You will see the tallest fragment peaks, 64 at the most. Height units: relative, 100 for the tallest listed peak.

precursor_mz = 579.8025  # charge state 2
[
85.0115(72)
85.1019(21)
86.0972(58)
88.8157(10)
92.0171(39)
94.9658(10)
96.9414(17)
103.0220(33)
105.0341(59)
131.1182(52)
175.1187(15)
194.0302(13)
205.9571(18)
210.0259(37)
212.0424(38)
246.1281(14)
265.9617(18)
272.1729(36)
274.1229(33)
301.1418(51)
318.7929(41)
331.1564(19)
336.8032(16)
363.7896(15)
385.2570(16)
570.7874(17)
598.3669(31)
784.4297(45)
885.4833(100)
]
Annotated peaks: 86.0972 -> Imm-L/I | 175.1187 -> y1 | 246.1281 -> a2 | 272.1729 -> y2 | 274.1229 -> b2 | 385.2570 -> y3 | 598.3669 -> y5 | 784.4297 -> y7 | 885.4833 -> y8
Match: LC(+57.02)TGENVLPR
Estimated probability: 99%
Modifications: carbamidomethylation on C2
Elemental formula: C48H83N15O16S
Theoretical neutral mass: 1157.5863 Da
Precursor mass error: +3.6 ppm
Intensity explained: 37%
Bond coverage: 6 of 9
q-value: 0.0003

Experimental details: Organisms in this study: Leishmania tarentolae and Trypanosoma cruzi strain CL Brener. The study determines the cryo-EM structure of the 43S pre-initiation complex from Trypanosoma cruzi and compares features with mammals. Mass spectrometry identified the protein composition of purified initiation complexes, including a kinetoplastid-specific DDX60-like helicase. The protease here was trypsin. The mass spectrometer used for acquisition was Q Exactive.